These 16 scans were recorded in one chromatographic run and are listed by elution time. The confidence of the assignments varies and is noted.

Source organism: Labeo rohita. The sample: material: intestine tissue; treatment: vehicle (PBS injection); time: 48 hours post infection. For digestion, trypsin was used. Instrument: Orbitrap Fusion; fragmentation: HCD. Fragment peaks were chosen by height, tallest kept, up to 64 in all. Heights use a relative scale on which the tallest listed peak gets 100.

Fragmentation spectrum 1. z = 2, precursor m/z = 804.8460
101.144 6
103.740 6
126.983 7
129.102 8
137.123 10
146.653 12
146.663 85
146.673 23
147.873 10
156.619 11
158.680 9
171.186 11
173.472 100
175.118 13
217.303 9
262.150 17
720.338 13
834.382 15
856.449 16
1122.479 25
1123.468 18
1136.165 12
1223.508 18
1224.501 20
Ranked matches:
1. ADQATC(+57.02)QNGQC(+57.02)ISR (prob. 0.90)
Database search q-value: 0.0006
Order not fixed by the main ion series: A1-A4, C6-Q7, G9-I12
Matched peaks:
  175.118 y1
  262.150 y2
  720.338 y6
  834.382 y7
  1122.479 y9
  1223.508 y10
  1224.501 y10 isotope

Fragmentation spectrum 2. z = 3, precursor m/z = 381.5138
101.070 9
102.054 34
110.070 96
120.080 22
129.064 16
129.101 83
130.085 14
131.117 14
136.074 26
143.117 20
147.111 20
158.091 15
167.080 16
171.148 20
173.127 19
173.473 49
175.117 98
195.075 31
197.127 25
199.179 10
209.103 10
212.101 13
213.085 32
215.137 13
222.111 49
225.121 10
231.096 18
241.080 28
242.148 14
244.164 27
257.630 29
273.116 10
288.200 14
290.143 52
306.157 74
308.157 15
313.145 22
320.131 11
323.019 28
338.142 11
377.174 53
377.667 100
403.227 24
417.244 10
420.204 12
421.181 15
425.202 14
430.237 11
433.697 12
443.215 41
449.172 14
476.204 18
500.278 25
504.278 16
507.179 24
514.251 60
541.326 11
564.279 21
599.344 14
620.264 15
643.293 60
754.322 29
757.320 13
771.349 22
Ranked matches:
1. EELQEAHMR (prob. 0.99)
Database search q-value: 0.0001
Order not fixed by the main ion series: E1-L3
Matched peaks:
  101.070 Q immonium
  102.054 a1
  110.070 H immonium
  158.091 y1-NH3
  175.117 y1
  209.103 int(AH)
  222.111 y3 2+
  231.096 a2
  241.080 b2-H2O
  242.148 int(LQ)
  257.630 y4 2+
  306.157 y2
  313.145 y5-H2O 2+
  320.131 int(EAH-H2O)
  338.142 int(EAH)
  377.174 y6-H2O 2+
  377.667 y6-NH3 2+
  425.202 y3-H2O
  443.215 y3
  514.251 y4
  643.293 y5
  754.322 y6-NH3
  771.349 y6

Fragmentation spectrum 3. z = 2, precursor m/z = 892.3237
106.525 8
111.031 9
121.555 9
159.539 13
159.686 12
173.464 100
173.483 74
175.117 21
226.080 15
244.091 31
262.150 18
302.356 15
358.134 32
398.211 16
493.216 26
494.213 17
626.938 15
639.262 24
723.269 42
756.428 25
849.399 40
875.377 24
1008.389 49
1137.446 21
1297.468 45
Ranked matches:
1. DQNEC(+57.02)EDGLDDC(+57.02)ASR (prob. 0.90)
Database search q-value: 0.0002
Order not fixed by the main ion series: D1-Q2, D7-L9, C12-A13
Matched peaks:
  175.117 y1
  226.080 b2-H2O
  244.091 b2
  262.150 y2
  358.134 b3
  493.216 y4
  723.269 y6
  875.377 y8-H2O
  1008.389 y9
  1137.446 y10
  1297.468 y11

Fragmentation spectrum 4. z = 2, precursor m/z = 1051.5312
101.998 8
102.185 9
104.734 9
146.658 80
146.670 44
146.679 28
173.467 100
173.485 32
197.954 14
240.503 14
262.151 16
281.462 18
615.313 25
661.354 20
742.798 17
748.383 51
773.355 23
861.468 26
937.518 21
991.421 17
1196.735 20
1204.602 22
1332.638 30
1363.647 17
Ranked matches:
1. AVAAGNSAQQEDVISTANLSR (prob. 0.90)
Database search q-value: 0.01
Order not fixed by the main ion series: A1-Q10, E11-V13, T16-L19, S20-R21
Matched peaks:
  262.151 y2
  661.354 y6
  748.383 y7
  861.468 y8
  1204.602 y11

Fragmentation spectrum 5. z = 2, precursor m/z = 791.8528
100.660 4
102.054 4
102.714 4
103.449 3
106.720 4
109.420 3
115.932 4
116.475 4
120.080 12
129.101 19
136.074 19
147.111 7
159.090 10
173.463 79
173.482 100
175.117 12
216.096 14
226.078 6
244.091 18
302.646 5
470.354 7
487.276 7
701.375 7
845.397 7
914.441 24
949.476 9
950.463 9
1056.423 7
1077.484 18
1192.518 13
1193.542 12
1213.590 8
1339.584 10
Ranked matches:
1. NEFDYGTMDHVVR (prob. 0.90)
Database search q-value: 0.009
Order not fixed by the main ion series: N1-E2, G6-V12
Matched peaks:
  102.054 E immonium
  120.080 F immonium
  136.074 Y immonium
  175.117 y1
  216.096 a2
  226.078 b2-H2O
  244.091 b2
  914.441 y8
  1077.484 y9
  1192.518 y10
  1339.584 y11

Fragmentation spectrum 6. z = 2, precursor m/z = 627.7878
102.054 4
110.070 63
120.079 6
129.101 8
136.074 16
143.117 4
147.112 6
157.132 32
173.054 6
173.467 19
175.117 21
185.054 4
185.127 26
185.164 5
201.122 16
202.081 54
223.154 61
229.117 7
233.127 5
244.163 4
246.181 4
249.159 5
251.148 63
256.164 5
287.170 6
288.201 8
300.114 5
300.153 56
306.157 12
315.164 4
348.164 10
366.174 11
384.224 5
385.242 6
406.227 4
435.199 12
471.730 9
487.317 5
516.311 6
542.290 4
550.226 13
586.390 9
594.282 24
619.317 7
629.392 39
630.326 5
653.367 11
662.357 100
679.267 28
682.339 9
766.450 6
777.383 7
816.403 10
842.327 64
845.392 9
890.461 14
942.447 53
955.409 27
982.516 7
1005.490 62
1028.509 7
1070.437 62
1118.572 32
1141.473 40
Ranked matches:
1. IADLYEDEMR (prob. 0.99)
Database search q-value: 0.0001
Order not fixed by the main ion series: none
Matched peaks:
  102.054 E immonium
  136.074 Y immonium
  157.132 a2
  175.117 y1
  185.127 b2
  300.153 b3
  306.157 y2
  435.199 y3
  550.226 y4
  679.267 y5
  842.327 y6
  955.409 y7
  1070.437 y8
  1141.473 y9

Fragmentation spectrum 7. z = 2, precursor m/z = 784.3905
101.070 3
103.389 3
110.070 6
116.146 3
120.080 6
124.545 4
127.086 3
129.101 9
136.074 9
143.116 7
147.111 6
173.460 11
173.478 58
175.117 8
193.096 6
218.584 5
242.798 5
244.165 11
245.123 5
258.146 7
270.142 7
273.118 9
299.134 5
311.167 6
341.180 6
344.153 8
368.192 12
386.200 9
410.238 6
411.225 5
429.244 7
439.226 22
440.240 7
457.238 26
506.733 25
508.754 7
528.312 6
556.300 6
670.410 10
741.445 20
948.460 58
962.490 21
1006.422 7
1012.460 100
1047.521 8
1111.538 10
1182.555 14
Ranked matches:
1. SGGALAVPGPM(+15.99)GPMGPR (prob. 0.55)
2. SGGALAVPGPMGPM(+15.99)GPR (prob. 0.30)
The peaks do not settle the modification site.
Matched peaks (top candidate):
  175.117 y1
  245.123 a4
  273.118 b4
  368.192 b5-H2O
  386.200 b5
  429.244 a6
  439.226 b6-H2O
  457.238 b6
  506.733 y10 2+
  528.312 a7
  556.300 b7
  948.460 y10-CH4SO
  1012.460 y10
  1111.538 y11
  1182.555 y12

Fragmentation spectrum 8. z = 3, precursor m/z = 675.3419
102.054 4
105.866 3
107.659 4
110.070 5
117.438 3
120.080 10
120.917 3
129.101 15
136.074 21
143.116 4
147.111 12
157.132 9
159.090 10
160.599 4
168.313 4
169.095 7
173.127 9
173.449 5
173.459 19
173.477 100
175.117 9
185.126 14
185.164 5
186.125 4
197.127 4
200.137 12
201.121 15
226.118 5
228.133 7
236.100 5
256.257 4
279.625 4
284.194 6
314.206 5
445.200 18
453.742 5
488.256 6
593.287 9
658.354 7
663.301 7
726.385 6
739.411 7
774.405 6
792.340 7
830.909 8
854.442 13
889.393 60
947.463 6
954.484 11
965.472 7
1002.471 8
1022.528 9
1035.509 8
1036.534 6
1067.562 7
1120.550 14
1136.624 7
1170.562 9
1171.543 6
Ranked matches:
1. KNPLSWQPALPETSGENR (prob. 0.90)
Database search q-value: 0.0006
Order not fixed by the main ion series: K1-W6, P8-A9, T13-N17
Matched peaks:
  102.054 E immonium
  159.090 W immonium
  175.117 y1
  226.118 b2-NH3
  445.200 y8 2+
  663.301 y6
  726.385 b6
  792.340 y7
  854.442 b7
  889.393 y8
  1002.471 y9
  1022.528 b9
  1170.562 y11

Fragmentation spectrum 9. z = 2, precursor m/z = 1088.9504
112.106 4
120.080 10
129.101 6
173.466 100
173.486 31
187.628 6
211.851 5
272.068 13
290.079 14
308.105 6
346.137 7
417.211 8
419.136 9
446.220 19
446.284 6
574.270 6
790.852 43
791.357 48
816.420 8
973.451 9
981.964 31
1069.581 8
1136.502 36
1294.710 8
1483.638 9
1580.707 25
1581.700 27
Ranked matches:
1. EC(+57.02)FC(+57.02)PPSYPNALYC(+57.02)ENR (prob. 0.90)
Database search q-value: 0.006
Order not fixed by the main ion series: E1-C2, F3-C4, P6-Y8, P9-R17
Matched peaks:
  120.080 F immonium
  272.068 b2-H2O
  290.079 b2
  419.136 b3-H2O
  790.852 y13 2+
  791.357 y13 2+ isotope
  1136.502 y9
  1483.638 y12
  1580.707 y13
  1581.700 y13 isotope

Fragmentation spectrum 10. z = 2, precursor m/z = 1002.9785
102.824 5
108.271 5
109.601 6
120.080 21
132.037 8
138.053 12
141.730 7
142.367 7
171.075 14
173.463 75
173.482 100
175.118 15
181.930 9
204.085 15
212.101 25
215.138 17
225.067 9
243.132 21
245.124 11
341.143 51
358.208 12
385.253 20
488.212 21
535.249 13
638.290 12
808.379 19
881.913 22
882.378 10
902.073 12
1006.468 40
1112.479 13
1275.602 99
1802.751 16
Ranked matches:
1. EIFPNEPATPTGIMATC(+57.02)R (prob. 0.90)
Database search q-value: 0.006
Order not fixed by the main ion series: E1-I2, F3-E6, P7-T9, P10-T11, G12-C17
Matched peaks:
  120.080 F immonium
  175.118 y1
  215.138 a2
  243.132 b2
  341.143 int(PNE)
  358.208 int(IFP)
  488.212 int(FPNE)
  808.379 y7
  881.913 y16 2+
  1006.468 y9
  1275.602 y12

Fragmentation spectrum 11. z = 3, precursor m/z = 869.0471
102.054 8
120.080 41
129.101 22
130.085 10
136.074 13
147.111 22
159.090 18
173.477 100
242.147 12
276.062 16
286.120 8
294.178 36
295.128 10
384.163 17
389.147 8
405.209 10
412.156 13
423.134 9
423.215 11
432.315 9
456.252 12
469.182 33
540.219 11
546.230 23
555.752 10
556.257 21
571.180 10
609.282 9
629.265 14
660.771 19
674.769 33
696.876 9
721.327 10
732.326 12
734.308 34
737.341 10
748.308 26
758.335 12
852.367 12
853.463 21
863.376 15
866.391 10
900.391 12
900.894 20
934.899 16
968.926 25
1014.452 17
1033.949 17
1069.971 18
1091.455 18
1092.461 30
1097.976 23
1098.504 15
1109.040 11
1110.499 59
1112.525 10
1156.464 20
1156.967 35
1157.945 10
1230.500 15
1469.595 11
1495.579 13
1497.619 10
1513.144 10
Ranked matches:
1. (-17.03)-QGGWGAEHREPC(+57.02)FPFEQGEEFK (prob. 0.99)
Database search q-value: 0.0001
Order not fixed by the main ion series: Q1-W4, R9-E10, P11-C12, P14-F15, G18-E19
Matched peaks:
  102.054 E immonium
  120.080 F immonium
  129.101 y1-H2O
  130.085 y1-NH3
  147.111 y1
  159.090 W immonium
  294.178 y2
  384.163 a4
  405.209 y3-H2O
  412.156 b4
  423.215 y3
  469.182 b5
  540.219 b6
  546.230 b10 2+
  555.752 y9 2+
  609.282 y5
  674.769 b12 2+
  737.341 y6
  748.308 b13 2+
  866.391 y7
  900.391 y14 2+
  900.894 y14 2+ isotope
  934.899 b16 2+
  968.926 y15 2+
  1091.455 b10
  1110.499 y9
  1156.464 b20 2+
  1156.967 b20 2+ isotope
  1497.619 y12-NH3

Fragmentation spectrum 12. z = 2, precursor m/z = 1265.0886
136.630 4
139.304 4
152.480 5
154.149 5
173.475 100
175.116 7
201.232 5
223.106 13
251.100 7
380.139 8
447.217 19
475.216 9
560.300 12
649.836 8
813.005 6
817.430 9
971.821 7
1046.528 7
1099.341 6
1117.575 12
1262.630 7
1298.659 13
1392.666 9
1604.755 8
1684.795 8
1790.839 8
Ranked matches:
1. VSSAGMGAGGAGSFMGSAASAGSILGNEK (prob. 0.60)
Matched peaks:
  447.217 y4
  560.300 y5
  817.430 y8
  1046.528 y11
  1117.575 y12
  1392.666 y15

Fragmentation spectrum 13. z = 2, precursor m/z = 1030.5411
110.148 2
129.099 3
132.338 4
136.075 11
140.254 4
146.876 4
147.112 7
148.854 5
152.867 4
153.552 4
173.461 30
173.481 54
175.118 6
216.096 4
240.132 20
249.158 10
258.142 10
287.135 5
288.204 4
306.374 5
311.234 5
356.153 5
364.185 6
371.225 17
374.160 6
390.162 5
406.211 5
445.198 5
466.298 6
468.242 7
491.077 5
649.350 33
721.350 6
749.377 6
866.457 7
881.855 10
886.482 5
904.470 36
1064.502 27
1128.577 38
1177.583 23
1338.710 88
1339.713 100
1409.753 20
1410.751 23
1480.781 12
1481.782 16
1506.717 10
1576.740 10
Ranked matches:
1. GTVLLADNVIC(+57.02)PGTPEYLK (prob. 0.90)
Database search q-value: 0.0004
Order not fixed by the main ion series: G1-V3, A6-V9, P12-T14, P15-L18
Matched peaks:
  136.075 Y immonium
  147.112 y1
  240.132 b3-H2O
  258.142 b3
  371.225 b4
  390.162 int(PEY)
  466.298 b5-H2O
  649.350 y5
  866.457 b9-NH3
  904.470 y8
  1064.502 y9
  1177.583 y10
  1576.740 y14

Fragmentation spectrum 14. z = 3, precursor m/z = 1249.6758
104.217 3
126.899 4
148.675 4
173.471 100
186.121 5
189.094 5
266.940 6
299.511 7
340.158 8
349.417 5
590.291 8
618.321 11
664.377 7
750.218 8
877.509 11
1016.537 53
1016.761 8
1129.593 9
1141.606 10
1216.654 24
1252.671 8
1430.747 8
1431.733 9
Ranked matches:
1. NSFGLAPAGPLQVLTPLSPNQTIDVSLPLSTSGPVMK (prob. 0.60)
Matched peaks:
  340.158 int(PNQ)
  590.291 b6
  618.321 y6
  1016.537 y10
  1216.654 y12
  1252.671 b13
  1430.747 y14

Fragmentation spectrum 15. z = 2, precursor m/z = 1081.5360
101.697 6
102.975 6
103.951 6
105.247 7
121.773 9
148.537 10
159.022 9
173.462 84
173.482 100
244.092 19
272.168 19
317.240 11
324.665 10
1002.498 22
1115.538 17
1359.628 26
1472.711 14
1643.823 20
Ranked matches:
1. DAGLYGLLDEITNSAEEVPR (prob. 0.90)
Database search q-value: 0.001
Order not fixed by the main ion series: D1-G3, L4-L7, D9-V18, P19-R20
Matched peaks:
  244.092 b3
  272.168 y2
  1359.628 y12
  1472.711 y13

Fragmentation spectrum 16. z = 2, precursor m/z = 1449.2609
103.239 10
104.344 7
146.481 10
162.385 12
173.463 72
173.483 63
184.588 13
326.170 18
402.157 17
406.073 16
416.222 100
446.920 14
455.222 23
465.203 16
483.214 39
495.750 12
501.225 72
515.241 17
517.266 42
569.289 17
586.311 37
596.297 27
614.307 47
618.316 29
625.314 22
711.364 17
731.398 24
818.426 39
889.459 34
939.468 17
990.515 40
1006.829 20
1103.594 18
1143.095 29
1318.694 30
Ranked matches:
1. VGSAADIPLDIGELDLSQLTASLTTPSGR (prob. 0.90)
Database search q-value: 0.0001
Order not fixed by the main ion series: V1-D6, L9-D10, I11-L16, S17-Q18, P26-R29
Matched peaks:
  326.170 int(DIP)
  416.222 y4
  483.214 b6-H2O
  501.225 b6
  517.266 y5
  586.311 a7
  596.297 b7-H2O
  614.307 b7
  618.316 y6
  625.314 int(PLDIGE)
  711.364 b8
  731.398 y7
  818.426 y8
  889.459 y9
  939.468 b10
  990.515 y10
  1103.594 y11
  1318.694 y13